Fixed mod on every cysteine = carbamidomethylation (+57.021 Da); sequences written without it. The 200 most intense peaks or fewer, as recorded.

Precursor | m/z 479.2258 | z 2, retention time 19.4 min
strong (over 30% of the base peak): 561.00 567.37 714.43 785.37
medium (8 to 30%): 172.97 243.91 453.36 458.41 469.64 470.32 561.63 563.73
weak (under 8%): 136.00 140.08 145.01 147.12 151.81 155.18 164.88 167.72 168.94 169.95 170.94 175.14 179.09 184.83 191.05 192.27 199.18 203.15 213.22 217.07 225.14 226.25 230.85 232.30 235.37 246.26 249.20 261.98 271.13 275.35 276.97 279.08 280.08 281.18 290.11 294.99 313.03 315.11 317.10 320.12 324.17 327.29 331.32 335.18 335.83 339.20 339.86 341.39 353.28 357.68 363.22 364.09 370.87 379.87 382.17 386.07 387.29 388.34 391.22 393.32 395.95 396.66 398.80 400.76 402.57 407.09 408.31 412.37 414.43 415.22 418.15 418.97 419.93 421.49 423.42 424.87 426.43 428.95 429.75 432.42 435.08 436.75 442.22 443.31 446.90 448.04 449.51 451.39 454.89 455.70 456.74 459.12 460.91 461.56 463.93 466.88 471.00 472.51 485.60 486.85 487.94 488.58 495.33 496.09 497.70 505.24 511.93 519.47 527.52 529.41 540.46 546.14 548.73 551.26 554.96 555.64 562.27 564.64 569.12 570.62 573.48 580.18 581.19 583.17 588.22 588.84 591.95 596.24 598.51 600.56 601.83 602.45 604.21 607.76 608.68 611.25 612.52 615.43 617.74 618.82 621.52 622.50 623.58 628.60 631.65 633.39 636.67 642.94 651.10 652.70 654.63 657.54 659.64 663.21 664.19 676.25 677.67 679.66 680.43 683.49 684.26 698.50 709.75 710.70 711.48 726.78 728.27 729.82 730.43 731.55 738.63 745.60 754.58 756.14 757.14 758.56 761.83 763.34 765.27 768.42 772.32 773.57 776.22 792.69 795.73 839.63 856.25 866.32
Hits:
- TAAFNYDR: 99%
PTMs: none; Molecular formula: C42H60N12O14; Calculated mass: 956.4352 Da; Precursor error: +1.9 ppm; Share of listed intensity explained: 41%; Bond coverage: 5 of 7; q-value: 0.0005; Protein match: Capsid protein (CLNEO_07230, A0A136WGA8); Position in protein: 72-79; Protein's organism: Anaerotignum neopropionicum; Precursor neutral mass: 956.437 Da; Order not shown by the fragments: T1-A2, D7-R8
Labelled peaks: a2 at 145.01, b2 at 172.97, b3 at 243.91, y2 at 290.11, a4 at 363.22, b4 at 391.22, y3 at 453.36, precursor-H2O++ at 470.32, y4 at 567.37, y5 at 714.43, y6 at 785.37

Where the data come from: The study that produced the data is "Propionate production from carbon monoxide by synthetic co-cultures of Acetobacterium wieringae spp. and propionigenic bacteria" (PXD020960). Organisms in this study: Acetobacterium wieringae and Anaerotignum neopropionicum DSM 3847. The sample: strain: Acetobacterium wieringae strain JM + Anaerotignum neopropionicum DSM 3847; material: cell pellet; treatment: carbon monoxide with 20 mM acetate; medium: basal medium with 1 mM formate, 0.1 g/L yeast extract, 20 mM acetate, CO/N2/CO2 (50:30:20) headspace; time: day 15; extract: SDS lysate, in-gel trypsin digest; fraction: gel slice 3. The enzyme used for digestion was trypsin. For these measurements the instrument was LTQ Orbitrap and fragmentation was done by CID. Fragment masses are of low resolution, good to about 0.5 m/z.